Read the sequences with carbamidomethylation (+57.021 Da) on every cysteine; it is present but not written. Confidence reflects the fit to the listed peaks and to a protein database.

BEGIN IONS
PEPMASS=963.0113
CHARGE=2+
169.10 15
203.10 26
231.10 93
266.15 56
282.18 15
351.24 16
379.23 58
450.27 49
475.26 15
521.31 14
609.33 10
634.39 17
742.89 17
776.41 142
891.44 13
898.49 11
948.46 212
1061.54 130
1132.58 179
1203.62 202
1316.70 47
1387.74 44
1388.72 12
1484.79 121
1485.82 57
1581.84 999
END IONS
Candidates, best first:
1. TEIPPALAALGDGMITAGAR (confidence 99%)
Modified residues: none; Monoisotopic mass: 1924.0088 Da; Precursor mass error: -0.4 ppm; Backbone bonds with an ion: 12 of 19; Protein: Ran GTPase-activating protein 1 isoform X1 (LOC113491648, A0A7E5V8A8); Position in protein: 94-113; Protein's organism: Trichoplusia ni; Precursor neutral mass: 1924.008 Da; Residues whose order the peaks leave open: T1-E2, G13-I15, T16-R20
Annotation: [(1581.84, "y17"), (948.46, "y10"), (1203.62, "y13"), (1132.58, "y12"), (776.41, "y8"), (1061.54, "y11"), (1484.79, "y16"), (231.10, "b2"), (379.23, "IPPA internal"), (266.15, "PPA internal"), (450.27, "PPALA internal"), (1316.70, "y14"), (1387.74, "y15"), (203.10, "a2"), (742.89, "y16++"), (475.26, "y5"), (169.10, "PA internal"), (282.18, "PAL internal"), (521.31, "PPALAA internal"), (891.44, "y9"), (609.33, "b6")]

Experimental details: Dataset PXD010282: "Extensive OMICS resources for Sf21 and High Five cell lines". Organisms in this study: Spodoptera frugiperda and Trichoplusia ni. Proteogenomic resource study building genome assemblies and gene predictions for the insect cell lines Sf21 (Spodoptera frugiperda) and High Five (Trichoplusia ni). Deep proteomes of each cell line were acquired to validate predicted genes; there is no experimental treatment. The digest was prepared with trypsin. Charge deconvolution was applied to those fragments whose charge was readable.